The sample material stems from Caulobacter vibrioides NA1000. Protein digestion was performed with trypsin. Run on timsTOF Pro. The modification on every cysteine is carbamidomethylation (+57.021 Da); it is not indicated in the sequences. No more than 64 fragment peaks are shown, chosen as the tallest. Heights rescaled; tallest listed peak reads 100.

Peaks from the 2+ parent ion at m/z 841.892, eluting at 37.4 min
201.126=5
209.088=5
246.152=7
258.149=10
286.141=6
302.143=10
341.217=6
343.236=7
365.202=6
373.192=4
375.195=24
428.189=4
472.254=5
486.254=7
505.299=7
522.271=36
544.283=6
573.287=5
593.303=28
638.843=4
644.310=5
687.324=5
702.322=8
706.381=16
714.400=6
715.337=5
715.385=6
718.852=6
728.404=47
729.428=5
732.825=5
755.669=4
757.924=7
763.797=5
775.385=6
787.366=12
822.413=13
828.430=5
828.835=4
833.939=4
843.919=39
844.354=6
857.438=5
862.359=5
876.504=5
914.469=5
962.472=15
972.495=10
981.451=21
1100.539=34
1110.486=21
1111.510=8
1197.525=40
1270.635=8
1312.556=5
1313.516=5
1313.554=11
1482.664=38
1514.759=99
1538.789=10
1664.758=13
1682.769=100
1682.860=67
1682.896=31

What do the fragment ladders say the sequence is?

A neutral mass of 1681.769 Da follows from the precursor at m/z 841.892 with charge 2+.

y series, C-terminal residue first, counted from water plus a proton (19.018):
y2 246.152: +227.134 = a gap that could be A + R, or L/I + N, or Q + V
y3 375.195: +129.043 = E
y4 522.271: +147.076 = F
y5 593.303: +71.032 = A
y6 706.381: +113.078 = L/I
y8 981.451: +275.070 = a gap that could be C(+57.02) + D
y9 1110.486: +129.035 = E
y10 1197.525: +87.039 = S
y11 1312.556: +115.031 = D
y13 1482.664: +170.108 = a gap that could be A + V, or G + L/I
From: last y ion; to: whole peptide (MH+); difference: 200.11 = a gap that could be L/I + S, or T + V

Stepping through the b ions from the N-terminus, beginning from a proton (1.007):
b2 201.126: +200.119 = a gap that could be L/I + S, or T + V
b3 258.149: +57.023 = G
b5 486.254: +228.105 = a gap that could be D + L/I, or E + V, or M + P, or N + N
b6 573.287: +87.033 = S
b7 702.322: +129.035 = E
b8 862.359: +160.037 = C(+57.02)

b 258.149 plus y 1312.556 differs from the neutral mass plus two protons by 113.08 = L/I
b 862.359 plus y 706.381 differs from the neutral mass plus two protons by 115.04 = D

Result: [200.119]GLDSECDLAFE[227.134], incomplete where a mass is shown. Leu and Ile weigh the same, so both are written L.

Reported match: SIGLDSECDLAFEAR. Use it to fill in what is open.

200.119 = SI (calculated 200.116)
227.134 = AR (calculated 227.138)
Peptide mass: 1681.762 Da (calculated).

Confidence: 99%
Fragment ions: parent 1682.769, y10 1197.525, y13 1482.664, y4 522.271, y5 593.303, y3 375.195, y8 981.451, y9 1110.486, y6 706.381, b3 258.149, b7 702.322, b5 486.254, y2 246.152, b8-H2O 844.354, internal GLD 286.141, b8 862.359, y11 1312.556, b6 573.287, y13-H2O++ 732.825, b2 201.126